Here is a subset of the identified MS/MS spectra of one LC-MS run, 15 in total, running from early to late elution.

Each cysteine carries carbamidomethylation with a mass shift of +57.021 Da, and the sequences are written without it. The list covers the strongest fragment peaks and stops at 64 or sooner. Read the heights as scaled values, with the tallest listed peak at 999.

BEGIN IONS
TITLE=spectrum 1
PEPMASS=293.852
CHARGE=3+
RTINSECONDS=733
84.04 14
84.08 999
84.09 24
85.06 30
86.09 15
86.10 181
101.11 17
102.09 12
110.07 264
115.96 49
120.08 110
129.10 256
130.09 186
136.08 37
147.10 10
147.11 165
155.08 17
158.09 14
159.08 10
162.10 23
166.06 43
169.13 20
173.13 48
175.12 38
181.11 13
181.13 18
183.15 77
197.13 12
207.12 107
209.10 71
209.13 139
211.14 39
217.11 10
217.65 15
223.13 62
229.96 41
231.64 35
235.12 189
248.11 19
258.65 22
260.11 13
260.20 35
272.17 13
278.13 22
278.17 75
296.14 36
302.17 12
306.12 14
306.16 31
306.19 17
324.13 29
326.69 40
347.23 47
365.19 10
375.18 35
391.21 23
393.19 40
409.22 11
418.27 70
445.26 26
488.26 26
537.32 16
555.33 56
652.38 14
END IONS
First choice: KVPHASIK
Assignment confidence: 99%
Runners-up: nothing close
Theoretical neutral mass: 878.5338 Da
Identified fragments: y1 147.11, y2 260.20, y3 347.23, y4 418.27, y5 555.33, y5(2+) 278.17, y6 652.38, y6(2+) 326.69, b4(2+) 231.64, y1-H2O 129.10, y1-NH3 130.09, y5-H2O 537.32, b2-NH3 211.14, b4-NH3 445.26, b4-NH3(2+) 223.13, b5-NH3(2+) 258.65, b6-NH3(2+) 302.17, a1 101.11, internal HAS-H2O 278.13, internal HAS 296.14, internal PHA 306.16, internal PHAS 393.19, internal HASI 409.22, imm K-NH3 84.08, imm L/I 86.10, imm H 110.07

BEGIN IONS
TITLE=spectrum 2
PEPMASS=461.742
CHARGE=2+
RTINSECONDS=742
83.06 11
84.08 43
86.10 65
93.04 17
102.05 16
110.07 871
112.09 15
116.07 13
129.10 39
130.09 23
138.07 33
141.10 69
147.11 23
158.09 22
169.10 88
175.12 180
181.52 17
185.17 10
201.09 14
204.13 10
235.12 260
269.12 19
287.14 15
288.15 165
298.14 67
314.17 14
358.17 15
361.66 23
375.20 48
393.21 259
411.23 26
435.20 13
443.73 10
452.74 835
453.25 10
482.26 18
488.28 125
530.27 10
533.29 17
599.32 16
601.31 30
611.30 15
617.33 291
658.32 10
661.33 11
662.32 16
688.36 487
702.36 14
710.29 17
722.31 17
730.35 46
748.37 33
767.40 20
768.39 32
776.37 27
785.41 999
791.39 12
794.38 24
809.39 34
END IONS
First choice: HPAELAER
Assignment confidence: 99%
Runners-up: nothing close
Theoretical neutral mass: 921.4668 Da
Identified fragments: y1 175.12, y3 375.20, y4 488.28, y5 617.33, y6 688.36, y7 785.41, y7(2+) 393.21, b2 235.12, b4 435.20, b7 748.37, y1-NH3 158.09, y2-NH3 287.14, y3-NH3 358.17, y5-H2O 599.32, y7-H2O 767.40, y7-NH3 768.39, b3-H2O 288.15, b5-H2O 530.27, b6-H2O 601.31, b7-H2O 730.35, precursor-H2O(2+) 452.74, internal PA-CO 141.10, internal PA 169.10, internal AE 201.09, internal PAE 298.14, internal AEL 314.17, internal PAEL 411.23, internal PAELA 482.26, internal PAELAE 611.30, imm L/I 86.10, imm E 102.05, imm H 110.07, imm R-NH3 112.09

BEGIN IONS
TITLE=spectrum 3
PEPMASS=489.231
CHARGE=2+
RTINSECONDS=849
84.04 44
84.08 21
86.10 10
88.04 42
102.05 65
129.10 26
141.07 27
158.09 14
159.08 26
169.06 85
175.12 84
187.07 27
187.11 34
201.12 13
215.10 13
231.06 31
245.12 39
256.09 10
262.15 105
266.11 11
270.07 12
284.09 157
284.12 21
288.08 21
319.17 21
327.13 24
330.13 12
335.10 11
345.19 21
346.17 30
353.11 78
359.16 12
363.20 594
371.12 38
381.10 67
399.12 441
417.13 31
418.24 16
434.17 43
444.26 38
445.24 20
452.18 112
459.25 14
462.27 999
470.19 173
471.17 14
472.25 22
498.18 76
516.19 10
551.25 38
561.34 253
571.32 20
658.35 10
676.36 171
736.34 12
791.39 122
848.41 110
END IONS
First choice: EGDDVVTSR
Assignment confidence: 99%
Runners-up: nothing close
Theoretical neutral mass: 976.4462 Da
Identified fragments: y1 175.12, y2 262.15, y3 363.20, y4 462.27, y5 561.34, y6 676.36, y7 791.39, y8 848.41, b2 187.07, b4 417.13, b5 516.19, y1-NH3 158.09, y2-NH3 245.12, y3-H2O 345.19, y3-NH3 346.17, y4-H2O 444.26, y4-NH3 445.24, y6-H2O 658.35, b2-H2O 169.06, b3-H2O 284.09, b4-H2O 399.12, b5-H2O 498.18, a1 102.05, a2 159.08, internal DV-CO 187.11, internal VT 201.12, internal DV 215.10, internal DD 231.06, internal GDD 288.08, internal DDV 330.13, imm E-H2O 84.04, imm D 88.04

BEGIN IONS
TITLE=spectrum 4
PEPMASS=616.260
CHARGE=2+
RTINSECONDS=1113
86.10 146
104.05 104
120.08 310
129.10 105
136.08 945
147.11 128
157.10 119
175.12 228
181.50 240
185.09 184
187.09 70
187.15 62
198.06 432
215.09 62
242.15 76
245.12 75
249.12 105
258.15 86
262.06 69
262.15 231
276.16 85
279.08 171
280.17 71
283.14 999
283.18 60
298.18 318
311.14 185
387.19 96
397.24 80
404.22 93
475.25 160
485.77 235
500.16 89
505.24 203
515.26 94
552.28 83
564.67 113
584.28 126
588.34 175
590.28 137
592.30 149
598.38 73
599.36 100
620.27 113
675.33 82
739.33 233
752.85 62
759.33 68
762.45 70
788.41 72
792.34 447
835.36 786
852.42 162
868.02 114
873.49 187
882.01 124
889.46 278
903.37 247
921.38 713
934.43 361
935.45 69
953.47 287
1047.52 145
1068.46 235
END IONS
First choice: YFESDDAQEK
Assignment confidence: 99%
Runners-up: nothing close
Theoretical neutral mass: 1230.5041 Da
Identified fragments: y1 147.11, y2 276.16, y3 404.22, y4 475.25, y5 590.28, y7 792.34, y8 921.38, y9 1068.46, b2 311.14, y1-H2O 129.10, y2-H2O 258.15, y3-NH3 387.19, y8-H2O 903.37, a2 283.14, imm F 120.08, imm Y 136.08

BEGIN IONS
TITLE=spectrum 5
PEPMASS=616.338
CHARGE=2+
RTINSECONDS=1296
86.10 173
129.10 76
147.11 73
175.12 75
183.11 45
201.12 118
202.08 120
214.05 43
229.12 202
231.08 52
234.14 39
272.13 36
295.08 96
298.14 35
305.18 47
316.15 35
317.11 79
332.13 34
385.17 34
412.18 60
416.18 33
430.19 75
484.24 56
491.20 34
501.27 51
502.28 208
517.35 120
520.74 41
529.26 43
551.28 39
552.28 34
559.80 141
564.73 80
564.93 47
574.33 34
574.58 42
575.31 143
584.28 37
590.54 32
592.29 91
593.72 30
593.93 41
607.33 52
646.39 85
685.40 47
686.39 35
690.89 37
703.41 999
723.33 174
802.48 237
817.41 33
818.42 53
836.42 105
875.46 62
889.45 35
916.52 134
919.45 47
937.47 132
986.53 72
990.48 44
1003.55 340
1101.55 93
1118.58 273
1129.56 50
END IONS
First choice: IDSNVGETLRK
Assignment confidence: 99%
Runners-up: nothing close
Theoretical neutral mass: 1230.6568 Da
Identified fragments: y1 147.11, y4 517.35, y5 646.39, y6 703.41, y7 802.48, y8 916.52, y9 1003.55, y9(2+) 502.28, y10 1118.58, y10(2+) 559.80, b2 229.12, b3 316.15, b4 430.19, b5 529.26, y1-H2O 129.10, y6-H2O 685.40, y9-NH3 986.53, y10-NH3 1101.55, y10-NH3(2+) 551.28, b3-H2O 298.14, b4-H2O 412.18, a2 201.12, a5 501.27, precursor-H2O(2+) 607.33, internal SN 202.08, internal DSN 317.11, internal DSNV 416.18, imm L/I 86.10
Probable second peptide in the scan: M[Oxidation]M[Oxidation]TIMSAEASK, 2+, precursor 616.27. Ions: y2 234.14, b2 295.08, y3 305.18, y6 592.29, y7 723.33, y8 836.42, y9 937.47

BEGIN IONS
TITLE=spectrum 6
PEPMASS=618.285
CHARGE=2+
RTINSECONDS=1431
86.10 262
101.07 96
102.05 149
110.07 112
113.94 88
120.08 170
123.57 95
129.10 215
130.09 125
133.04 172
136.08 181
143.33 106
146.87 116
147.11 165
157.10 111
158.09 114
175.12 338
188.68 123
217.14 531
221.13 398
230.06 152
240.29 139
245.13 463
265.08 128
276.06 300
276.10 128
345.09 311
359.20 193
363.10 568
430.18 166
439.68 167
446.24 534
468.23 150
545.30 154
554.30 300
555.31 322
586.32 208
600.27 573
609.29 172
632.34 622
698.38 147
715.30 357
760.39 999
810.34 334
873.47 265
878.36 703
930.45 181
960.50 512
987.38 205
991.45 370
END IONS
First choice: CDSLQSVSPSR
Assignment confidence: 90%
Runners-up: nothing close
Theoretical neutral mass: 1234.5612 Da
Identified fragments: y1 175.12, y3 359.20, y4 446.24, y5 545.30, y6 632.34, y7 760.39, y8 873.47, y9 960.50, b2 276.06, b3 363.10, y1-NH3 158.09, b3-H2O 345.09, a1 133.04, imm L/I 86.10, imm Q 101.07

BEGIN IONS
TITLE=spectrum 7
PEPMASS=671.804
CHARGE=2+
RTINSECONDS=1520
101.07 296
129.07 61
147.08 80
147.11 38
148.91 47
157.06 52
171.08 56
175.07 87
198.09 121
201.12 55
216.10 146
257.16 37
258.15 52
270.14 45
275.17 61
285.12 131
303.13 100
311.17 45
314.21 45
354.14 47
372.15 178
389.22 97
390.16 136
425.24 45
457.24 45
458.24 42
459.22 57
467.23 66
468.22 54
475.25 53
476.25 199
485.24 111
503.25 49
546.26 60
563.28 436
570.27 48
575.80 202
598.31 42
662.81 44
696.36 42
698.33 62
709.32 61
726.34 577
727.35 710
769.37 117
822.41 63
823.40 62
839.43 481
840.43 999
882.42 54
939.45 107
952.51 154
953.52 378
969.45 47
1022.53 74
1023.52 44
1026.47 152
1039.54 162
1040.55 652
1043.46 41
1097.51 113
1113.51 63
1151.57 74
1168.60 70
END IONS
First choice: AGTSGEAAQYMTR
Assignment confidence: 90%
Runners-up: nothing close
Theoretical neutral mass: 1341.5983 Da
Identified fragments: y4 570.27, y5 698.33, y6 769.37, y8 969.45, y9 1026.47, y10 1113.51, b2 129.07, a2 101.07
Probable second peptide in the scan: MNGTGGESIYGEK, 2+, precursor 671.80. Ions: y1 147.11, y6 696.36, y8 882.42, y9 939.45, y11 1097.51

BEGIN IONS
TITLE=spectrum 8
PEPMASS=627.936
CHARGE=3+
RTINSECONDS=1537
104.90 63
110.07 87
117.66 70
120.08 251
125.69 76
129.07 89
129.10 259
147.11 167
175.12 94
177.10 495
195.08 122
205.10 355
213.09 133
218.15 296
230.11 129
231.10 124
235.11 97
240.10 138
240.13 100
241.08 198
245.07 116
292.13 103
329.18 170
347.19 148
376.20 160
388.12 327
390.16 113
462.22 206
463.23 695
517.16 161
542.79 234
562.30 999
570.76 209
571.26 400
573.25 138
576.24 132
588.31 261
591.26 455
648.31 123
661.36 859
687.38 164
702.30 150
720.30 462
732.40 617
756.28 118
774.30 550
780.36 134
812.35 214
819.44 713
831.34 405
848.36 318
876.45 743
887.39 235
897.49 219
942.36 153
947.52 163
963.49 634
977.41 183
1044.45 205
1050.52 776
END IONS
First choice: EEM[Oxidation]EKELEQEEDEAK
Assignment confidence: 99%
Runners-up: nothing close
Theoretical neutral mass: 1880.7833 Da
Identified fragments: y1 147.11, y2 218.15, y3 347.19, y4 462.22, y5 591.26, y6 720.30, y7 848.36, y8 977.41, y13(2+) 812.35, y1-H2O 129.10, y3-H2O 329.18, y5-H2O 573.25, y6-H2O 702.30, y7-NH3 831.34, y13-CH4SO(2+) 780.36, b2-H2O 241.08, b3-H2O 388.12, b4-H2O 517.16, b6-H2O 774.30, b7-H2O 887.39, a2 231.10

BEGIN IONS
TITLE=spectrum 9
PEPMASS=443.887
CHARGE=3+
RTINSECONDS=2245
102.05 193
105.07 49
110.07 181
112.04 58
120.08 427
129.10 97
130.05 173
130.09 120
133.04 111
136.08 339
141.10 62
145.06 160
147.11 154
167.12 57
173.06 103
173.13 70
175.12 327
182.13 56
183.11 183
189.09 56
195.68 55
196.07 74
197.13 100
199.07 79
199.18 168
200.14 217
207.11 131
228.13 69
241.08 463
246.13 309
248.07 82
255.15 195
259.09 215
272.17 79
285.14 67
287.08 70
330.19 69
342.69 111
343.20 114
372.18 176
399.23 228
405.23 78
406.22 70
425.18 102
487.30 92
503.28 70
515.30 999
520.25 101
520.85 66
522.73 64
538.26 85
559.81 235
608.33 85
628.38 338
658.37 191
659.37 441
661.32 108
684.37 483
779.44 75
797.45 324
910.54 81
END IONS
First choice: DGSCIIGEHTLK
Assignment confidence: 90%
Runners-up: nothing close
Theoretical neutral mass: 1328.6395 Da
Identified fragments: y1 147.11, y6 684.37, y6(2+) 342.69, y7 797.45, y7(2+) 399.23, y8 910.54, b2 173.06, y1-H2O 129.10, y1-NH3 130.09, y7-H2O 779.44, a2 145.06, imm E 102.05, imm H 110.07, imm C(cam) 133.04

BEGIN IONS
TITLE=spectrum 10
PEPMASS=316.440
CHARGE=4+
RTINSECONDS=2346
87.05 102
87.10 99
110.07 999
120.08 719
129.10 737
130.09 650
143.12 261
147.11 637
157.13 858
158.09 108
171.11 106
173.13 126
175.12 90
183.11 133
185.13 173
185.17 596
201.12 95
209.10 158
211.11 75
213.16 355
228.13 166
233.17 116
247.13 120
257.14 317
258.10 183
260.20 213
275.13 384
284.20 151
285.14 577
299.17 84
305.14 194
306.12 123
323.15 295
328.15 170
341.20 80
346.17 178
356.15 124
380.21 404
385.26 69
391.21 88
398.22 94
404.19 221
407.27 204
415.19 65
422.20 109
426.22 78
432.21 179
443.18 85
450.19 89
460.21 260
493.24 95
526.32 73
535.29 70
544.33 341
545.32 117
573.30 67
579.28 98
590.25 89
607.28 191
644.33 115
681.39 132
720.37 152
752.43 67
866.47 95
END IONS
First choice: IVALNAHHFLK
Assignment confidence: 99%
Runners-up: nothing close
Theoretical neutral mass: 1261.7295 Da
Identified fragments: y1 147.11, y2 260.20, y3 407.27, y4 544.33, y5 681.39, y5(2+) 341.20, y6 752.43, y7 866.47, b2 213.16, b3 284.20, y1-H2O 129.10, y1-NH3 130.09, y4-H2O 526.32, a2 185.17, internal ALN 299.17, internal NAH 323.15, internal AHH 346.17, internal HFL 398.22, internal HHF 422.20, internal NAHH 460.21, internal AHHF 493.24, imm N 87.05, imm H 110.07, imm F 120.08

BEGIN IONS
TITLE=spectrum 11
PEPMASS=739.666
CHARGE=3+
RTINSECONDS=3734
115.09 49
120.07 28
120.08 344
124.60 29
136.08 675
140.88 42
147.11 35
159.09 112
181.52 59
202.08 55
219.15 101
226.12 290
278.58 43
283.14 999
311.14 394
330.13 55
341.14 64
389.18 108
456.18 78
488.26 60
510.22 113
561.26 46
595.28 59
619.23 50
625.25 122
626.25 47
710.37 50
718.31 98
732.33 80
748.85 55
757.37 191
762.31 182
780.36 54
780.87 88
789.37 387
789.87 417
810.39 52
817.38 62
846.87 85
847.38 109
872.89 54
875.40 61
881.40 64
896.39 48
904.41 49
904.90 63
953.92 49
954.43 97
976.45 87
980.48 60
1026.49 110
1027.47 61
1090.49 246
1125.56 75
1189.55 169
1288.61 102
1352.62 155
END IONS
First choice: YFVDDPQYVNTLHDSM[Oxidation]EK
Assignment confidence: 99%
Runners-up: nothing close
Theoretical neutral mass: 2215.9732 Da
Identified fragments: y1 147.11, y4 510.22, y5 625.25, y6 762.31, y7 875.40, y8 976.45, y9 1090.49, y10 1189.55, y10(2+) 595.28, y11 1352.62, y13(2+) 789.37, y14(2+) 846.87, y15(2+) 904.41, y16(2+) 953.92, y17(2+) 1027.47, b2 311.14, y9-CH4SO 1026.49, y10-CH4SO 1125.56, y11-CH4SO 1288.61, y12-NH3(2+) 732.33, y13-CH4SO(2+) 757.37, y13-H2O(2+) 780.36, y13-NH3(2+) 780.87, a2 283.14, internal PQ 226.12, internal VDD 330.13, internal DPQ 341.14, internal PQY 389.18, internal DDPQ 456.18, internal PQYV 488.26, imm F 120.08, imm Y 136.08, y13(2+) M+1 789.87, y14(2+) M+1 847.38, y15(2+) M+1 904.90

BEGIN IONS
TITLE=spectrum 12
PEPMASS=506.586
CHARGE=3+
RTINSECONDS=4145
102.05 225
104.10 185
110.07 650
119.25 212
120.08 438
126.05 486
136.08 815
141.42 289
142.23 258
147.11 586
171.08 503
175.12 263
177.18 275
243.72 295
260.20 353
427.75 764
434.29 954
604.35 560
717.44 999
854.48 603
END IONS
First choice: ESDNFAHLGMGVLK
Assignment confidence: 90%
Runners-up: nothing close
Theoretical neutral mass: 1516.7344 Da
Identified fragments: y1 147.11, y2 260.20, y6 604.35, y7 717.44, y8 854.48, y8(2+) 427.75, a1 102.05, imm H 110.07, imm F 120.08

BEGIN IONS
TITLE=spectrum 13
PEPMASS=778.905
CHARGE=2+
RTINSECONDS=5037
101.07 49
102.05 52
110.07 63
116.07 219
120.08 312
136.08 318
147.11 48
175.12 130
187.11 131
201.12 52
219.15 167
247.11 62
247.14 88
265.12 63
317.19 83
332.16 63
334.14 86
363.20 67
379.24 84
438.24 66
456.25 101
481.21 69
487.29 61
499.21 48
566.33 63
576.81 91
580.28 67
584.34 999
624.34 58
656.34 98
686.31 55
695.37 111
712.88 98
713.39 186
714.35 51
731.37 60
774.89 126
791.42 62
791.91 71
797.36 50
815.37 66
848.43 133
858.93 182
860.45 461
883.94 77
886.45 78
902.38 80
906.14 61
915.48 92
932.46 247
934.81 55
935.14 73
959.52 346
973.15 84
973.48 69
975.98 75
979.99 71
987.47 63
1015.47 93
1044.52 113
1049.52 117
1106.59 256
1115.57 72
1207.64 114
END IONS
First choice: VSYTFVFEPPSGVK
Assignment confidence: 99%
Runners-up: nothing close
Theoretical neutral mass: 1555.7922 Da
Identified fragments: y1 147.11, y5 487.29, y6 584.34, y7 713.39, y8 860.45, y9 959.52, y10 1106.59, y11 1207.64, b2 187.11, b8 973.48, y6-H2O 566.33, y7-H2O 695.37, b3-H2O 332.16, b5-H2O 580.28, internal FV-CO 219.15, internal YT-H2O 247.11, internal FV 247.14, internal YT 265.12, internal PPSGV 438.24, imm E 102.05, imm F 120.08, imm Y 136.08

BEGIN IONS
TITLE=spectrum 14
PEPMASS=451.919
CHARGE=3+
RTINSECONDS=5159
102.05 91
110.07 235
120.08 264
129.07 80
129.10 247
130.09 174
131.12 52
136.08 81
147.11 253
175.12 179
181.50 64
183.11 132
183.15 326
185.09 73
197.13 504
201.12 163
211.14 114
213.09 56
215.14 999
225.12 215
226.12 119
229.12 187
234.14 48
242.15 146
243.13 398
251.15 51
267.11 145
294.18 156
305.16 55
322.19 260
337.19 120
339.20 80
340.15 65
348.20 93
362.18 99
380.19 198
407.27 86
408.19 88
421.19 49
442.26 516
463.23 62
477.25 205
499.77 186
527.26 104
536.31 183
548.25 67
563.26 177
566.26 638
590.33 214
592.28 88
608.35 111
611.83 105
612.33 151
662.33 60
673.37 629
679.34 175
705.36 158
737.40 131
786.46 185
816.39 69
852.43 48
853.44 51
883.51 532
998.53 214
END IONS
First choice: IEIDPIHELFK
Assignment confidence: 99%
Runners-up: nothing close
Theoretical neutral mass: 1352.7340 Da
Identified fragments: y1 147.11, y2 294.18, y3 407.27, y4 536.31, y5 673.37, y5(2+) 337.19, y6 786.46, y7 883.51, y7(2+) 442.26, y8 998.53, y8(2+) 499.77, b2 243.13, y1-H2O 129.10, y1-NH3 130.09, y10-H2O(2+) 611.83, b2-H2O 225.12, a2 215.14, internal PI-CO 183.15, internal DP-CO 185.09, internal ID-CO 201.12, internal PI 211.14, internal DP 213.09, internal ID 229.12, internal IH 251.15, internal HE 267.11, internal PIH 348.20, internal IHE-H2O 362.18, internal IHE 380.19, internal DPIH 463.23, internal PIHE 477.25, internal HELF 527.26, internal PIHEL 590.33, internal PIHELF 737.40, imm E 102.05, imm H 110.07, imm F 120.08, y10-H2O(2+) M+1 612.33

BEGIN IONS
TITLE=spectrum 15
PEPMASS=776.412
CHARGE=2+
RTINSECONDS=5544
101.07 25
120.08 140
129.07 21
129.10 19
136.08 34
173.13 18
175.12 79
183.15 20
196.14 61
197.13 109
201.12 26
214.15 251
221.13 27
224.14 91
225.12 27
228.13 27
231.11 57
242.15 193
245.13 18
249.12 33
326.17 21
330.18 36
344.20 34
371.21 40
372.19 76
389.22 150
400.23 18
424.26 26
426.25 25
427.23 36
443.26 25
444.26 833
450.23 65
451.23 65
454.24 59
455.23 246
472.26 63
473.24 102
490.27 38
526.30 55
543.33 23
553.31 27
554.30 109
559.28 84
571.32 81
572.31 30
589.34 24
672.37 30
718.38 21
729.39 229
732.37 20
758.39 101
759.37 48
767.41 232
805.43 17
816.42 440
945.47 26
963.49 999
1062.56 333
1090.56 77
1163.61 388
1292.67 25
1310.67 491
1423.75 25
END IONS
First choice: QLFTVFSGIDPTAR
Assignment confidence: 99%
Runners-up: nothing close
Theoretical neutral mass: 1550.8093 Da
Identified fragments: y1 175.12, y4 444.26, y5 559.28, y6 672.37, y7 729.39, y8 816.42, y9 963.49, y10 1062.56, y11 1163.61, y12 1310.67, y13 1423.75, b2 242.15, b3 389.22, b4 490.27, b5 589.34, y3-NH3 330.18, y4-H2O 426.25, y4-NH3 427.23, y9-H2O 945.47, y12-H2O 1292.67, b2-H2O 224.14, b2-NH3 225.12, b3-H2O 371.21, b3-NH3 372.19, b4-H2O 472.26, b4-NH3 473.24, b5-H2O 571.32, b5-NH3 572.31, b7-H2O 805.43, b10-H2O 1090.56, a1 101.07, a2 214.15, precursor-H2O(2+) 767.41, internal TV-CO 173.13, internal TV 201.12, internal FT-CO 221.13, internal FT-H2O 231.11, internal FT 249.12, internal IDP 326.17, imm F 120.08

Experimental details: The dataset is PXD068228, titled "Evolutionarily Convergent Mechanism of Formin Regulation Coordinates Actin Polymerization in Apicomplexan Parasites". The sample under study is from Toxoplasma gondii ME49. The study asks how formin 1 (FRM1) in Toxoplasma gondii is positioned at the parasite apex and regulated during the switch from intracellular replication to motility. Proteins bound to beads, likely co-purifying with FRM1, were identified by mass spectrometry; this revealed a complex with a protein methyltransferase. Conditions of this sample: strain: ME49; extract: in-gel tryptic digest. enzyme=trypsin. Instrument used: Orbitrap Eclipse.